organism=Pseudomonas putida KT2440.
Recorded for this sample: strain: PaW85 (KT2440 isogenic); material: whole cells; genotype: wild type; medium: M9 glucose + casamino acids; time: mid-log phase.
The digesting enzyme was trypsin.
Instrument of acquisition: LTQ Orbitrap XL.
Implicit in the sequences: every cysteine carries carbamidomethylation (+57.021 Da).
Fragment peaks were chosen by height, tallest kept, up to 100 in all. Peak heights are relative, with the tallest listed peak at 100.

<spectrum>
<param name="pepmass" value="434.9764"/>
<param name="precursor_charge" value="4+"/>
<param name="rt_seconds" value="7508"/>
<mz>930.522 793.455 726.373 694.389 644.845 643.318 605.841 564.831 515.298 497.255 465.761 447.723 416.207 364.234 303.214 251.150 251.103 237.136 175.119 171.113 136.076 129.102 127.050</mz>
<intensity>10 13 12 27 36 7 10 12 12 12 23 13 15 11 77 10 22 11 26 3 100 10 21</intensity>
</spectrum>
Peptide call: IGDYCVVHVYLDKR, probability 95%; else VGEYCVVHVYLDKR, probability 5%
Another sequence also explains some of the peaks.
Modified residues: only the fixed ones; Chemical formula: C78H121N21O22S; Mass error: +2.8 ppm; Intensity explained: 73%; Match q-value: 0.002; From protein: S1 motif domain-containing protein (PP_4563, Q88EA3); Position in protein: 111-124; Taxon: Pseudomonas putida; Precursor neutral mass: 1735.876 Da; Residues the ladder does not order: I1-G2, Y10-D12
Peaks accounted for, assuming the first: 136.076: imm Y, 171.113: b_2, 175.119: y_1, 237.136: internal VH, 303.214: y_2, 465.761: y_7 2+, 515.298: y_8 2+, 564.831: y_9 2+, 644.845: y_10 2+, 694.389: y_5, 726.373: y_11 2+, 793.455: y_6, 930.522: y_7